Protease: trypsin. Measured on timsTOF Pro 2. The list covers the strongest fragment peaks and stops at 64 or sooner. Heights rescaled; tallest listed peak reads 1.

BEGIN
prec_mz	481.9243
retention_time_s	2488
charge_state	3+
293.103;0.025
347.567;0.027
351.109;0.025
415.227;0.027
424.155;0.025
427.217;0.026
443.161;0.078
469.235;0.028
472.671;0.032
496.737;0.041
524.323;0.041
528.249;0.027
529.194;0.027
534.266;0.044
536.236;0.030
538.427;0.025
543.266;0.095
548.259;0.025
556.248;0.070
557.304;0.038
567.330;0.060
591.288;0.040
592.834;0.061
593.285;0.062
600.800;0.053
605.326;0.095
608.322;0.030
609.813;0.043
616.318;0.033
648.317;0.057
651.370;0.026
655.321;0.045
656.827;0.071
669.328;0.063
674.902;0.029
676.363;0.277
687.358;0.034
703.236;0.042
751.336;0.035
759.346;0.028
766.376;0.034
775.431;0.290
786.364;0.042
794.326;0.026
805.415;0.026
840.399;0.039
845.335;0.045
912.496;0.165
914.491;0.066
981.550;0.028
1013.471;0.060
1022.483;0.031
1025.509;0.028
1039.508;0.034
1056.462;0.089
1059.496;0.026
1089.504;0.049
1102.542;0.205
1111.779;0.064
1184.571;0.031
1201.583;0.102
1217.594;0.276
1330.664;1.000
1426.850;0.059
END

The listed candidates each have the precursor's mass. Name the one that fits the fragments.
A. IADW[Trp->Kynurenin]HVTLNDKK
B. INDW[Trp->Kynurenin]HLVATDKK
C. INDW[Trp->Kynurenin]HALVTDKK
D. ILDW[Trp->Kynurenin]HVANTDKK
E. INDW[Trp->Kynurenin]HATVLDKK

Chosen: D (ILDW[Trp->Kynurenin]HVANTDKK).

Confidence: 0.85
Peaks accounted for:
605.326  y5
676.363  y6
775.431  y7
912.496  y8
1102.542  y9
1217.594  y10
1330.664  y11
669.328  b5
543.266  y9-17^2
656.827  y11-18^2
556.248  int. LDW[Trp->Kynurenin]H